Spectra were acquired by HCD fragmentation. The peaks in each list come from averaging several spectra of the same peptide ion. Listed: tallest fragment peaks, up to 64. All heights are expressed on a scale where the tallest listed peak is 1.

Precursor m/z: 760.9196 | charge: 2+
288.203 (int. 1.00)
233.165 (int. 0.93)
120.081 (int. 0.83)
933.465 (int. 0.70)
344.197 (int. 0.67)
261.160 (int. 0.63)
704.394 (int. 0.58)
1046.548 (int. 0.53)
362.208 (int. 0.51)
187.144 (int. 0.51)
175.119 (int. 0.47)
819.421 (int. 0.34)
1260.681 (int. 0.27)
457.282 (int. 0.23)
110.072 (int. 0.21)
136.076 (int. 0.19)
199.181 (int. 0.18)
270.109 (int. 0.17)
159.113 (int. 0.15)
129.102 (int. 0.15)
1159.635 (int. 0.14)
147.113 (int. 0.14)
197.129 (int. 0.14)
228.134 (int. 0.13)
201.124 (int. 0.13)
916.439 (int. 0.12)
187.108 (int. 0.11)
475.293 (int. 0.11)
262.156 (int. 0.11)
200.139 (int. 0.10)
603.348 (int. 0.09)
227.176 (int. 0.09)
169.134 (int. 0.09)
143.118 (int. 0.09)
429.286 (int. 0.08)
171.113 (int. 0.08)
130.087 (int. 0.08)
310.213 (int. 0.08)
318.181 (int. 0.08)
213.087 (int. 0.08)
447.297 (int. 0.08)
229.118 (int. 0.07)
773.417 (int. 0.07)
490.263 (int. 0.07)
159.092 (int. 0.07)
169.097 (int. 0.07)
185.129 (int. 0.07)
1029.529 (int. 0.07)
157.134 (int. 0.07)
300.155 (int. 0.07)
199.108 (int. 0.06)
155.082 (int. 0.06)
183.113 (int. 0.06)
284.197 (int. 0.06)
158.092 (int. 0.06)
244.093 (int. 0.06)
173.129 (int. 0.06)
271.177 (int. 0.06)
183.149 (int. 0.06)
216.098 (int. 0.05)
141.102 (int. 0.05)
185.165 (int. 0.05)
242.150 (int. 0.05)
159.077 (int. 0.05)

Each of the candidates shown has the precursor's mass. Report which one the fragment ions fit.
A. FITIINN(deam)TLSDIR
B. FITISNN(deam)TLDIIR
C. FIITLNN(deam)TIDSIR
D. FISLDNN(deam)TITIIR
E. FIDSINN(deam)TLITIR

Option A. Totals of matched b and y ions: 13 for A, 8 for B, 11 for C, 4 for D and 4 for E.

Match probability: 0.99
Fragment matches:
288.203	y2+
233.165	a2+
120.081	immonium F
933.465	y8+
344.197	b3-H2O+
261.160	b2+
704.394	y6+
1046.548	y9+
362.208	b3+
175.119	y1+
819.421	y7+
1260.681	y11+
457.282	b4-H2O+
199.181	internal II-CO
1159.635	y10+
228.134	internal IN
201.124	internal LS
916.439	y8-NH3+
475.293	b4+
200.139	internal IN-CO
603.348	y5+
227.176	internal II
447.297	a4+
229.118	internal DI
490.263	y4+
1029.529	y9-NH3+
183.113	internal LS-H2O
158.092	y1-NH3+
173.129	internal LS-CO
271.177	y2-NH3+